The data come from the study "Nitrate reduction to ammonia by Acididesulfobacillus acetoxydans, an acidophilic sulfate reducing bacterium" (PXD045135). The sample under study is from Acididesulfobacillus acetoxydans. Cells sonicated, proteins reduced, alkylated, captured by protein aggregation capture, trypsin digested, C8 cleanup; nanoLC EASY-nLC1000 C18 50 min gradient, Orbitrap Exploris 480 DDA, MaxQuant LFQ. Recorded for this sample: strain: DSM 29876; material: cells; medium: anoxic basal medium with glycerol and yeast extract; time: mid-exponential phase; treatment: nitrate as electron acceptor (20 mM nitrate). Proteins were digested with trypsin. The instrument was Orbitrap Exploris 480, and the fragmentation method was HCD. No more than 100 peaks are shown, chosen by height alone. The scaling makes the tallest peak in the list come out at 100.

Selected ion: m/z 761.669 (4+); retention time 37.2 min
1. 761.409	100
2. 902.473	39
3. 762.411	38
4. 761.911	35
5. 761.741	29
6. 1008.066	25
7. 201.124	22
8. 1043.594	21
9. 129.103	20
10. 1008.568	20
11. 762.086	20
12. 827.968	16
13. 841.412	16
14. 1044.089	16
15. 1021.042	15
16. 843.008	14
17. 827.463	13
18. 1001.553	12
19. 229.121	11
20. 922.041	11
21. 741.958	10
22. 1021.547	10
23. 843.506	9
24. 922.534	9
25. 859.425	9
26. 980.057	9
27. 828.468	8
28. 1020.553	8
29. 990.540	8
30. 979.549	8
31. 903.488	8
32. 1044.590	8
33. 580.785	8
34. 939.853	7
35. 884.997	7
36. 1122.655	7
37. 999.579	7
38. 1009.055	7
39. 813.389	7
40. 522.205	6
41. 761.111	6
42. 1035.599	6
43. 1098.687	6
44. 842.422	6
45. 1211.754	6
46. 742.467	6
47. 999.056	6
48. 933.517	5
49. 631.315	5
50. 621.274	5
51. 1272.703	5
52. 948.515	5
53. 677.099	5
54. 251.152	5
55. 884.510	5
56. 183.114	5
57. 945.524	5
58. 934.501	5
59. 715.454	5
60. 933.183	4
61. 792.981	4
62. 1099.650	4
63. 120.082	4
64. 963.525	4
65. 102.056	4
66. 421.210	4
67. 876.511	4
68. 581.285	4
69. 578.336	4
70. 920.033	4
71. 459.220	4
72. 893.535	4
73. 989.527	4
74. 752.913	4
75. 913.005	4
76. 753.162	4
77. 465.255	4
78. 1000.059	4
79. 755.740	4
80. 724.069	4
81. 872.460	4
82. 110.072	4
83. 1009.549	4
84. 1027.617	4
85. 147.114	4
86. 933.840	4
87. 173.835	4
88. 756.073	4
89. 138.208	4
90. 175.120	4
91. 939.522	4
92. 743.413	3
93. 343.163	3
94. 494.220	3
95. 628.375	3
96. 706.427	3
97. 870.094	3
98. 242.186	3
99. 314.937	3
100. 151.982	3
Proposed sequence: EVATKTNDVAGDGTTTATVLAQAIIREGLK (highly likely)
Elemental formula: C129H223N37O47
Share of listed intensity explained: 34%
Bonds covered: 15 of 29
Source protein: Chaperonin GroEL (groEL, A0A8S0XW11)
Position in protein: 75-104
Peaks accounted for:
1008.07 → y20 2+
201.12 → a2
1043.59 → y21 2+
129.10 → y1-H2O
1008.57 → y20 2+ isotope
841.41 → b8-H2O
1044.09 → y21 2+ isotope
843.01 → y16 2+
229.12 → b2
922.04 → y18 2+
741.96 → y14 2+
843.51 → y16 2+ isotope
859.43 → b8
980.06 → y19 2+ isotope
979.55 → y19 2+
1044.59 → y21 2+ 2nd isotope
885.00 → y17-NH3 2+
1098.69 → y10
842.42 → b8-H2O isotope
1211.75 → y11
999.06 → y20-H2O 2+
621.27 → b13-NH3 2+
884.51 → y17-H2O 2+
715.45 → y6
102.06 → a1
421.21 → b8-H2O 2+
459.22 → KTND internal
893.54 → y17 2+
1027.62 → y9
147.11 → y1
343.16 → DVAG internal
706.43 → y13 2+
242.19 → y2-H2O